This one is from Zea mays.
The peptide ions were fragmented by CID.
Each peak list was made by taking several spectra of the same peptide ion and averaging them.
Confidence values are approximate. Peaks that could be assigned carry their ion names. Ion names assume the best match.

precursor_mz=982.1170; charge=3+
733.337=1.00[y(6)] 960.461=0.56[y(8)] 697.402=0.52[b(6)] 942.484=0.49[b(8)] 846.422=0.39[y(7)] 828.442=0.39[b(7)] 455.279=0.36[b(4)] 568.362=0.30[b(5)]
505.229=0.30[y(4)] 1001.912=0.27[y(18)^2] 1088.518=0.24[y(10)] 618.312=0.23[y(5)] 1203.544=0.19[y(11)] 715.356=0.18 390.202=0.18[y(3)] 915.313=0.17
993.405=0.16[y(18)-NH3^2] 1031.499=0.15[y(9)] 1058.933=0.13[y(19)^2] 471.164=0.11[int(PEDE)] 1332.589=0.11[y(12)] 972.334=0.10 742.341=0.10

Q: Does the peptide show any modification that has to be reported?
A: No, none.

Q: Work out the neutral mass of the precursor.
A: The neutral mass is 2943.329 Da, from (m/z − 1.00728) × 3.

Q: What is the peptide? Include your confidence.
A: IVEILEMNPEDEAEEDGANIDLDSQR
ID confidence: 99%
Runners-up: none

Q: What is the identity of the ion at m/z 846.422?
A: The identity of the m/z 846.422 peak is y(7): the last 7 residues (IDLDSQR), charge 1+.

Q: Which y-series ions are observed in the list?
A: y3, y4, y5, y6, y7, y8, y9, y10, y11, y12, y18 and y19.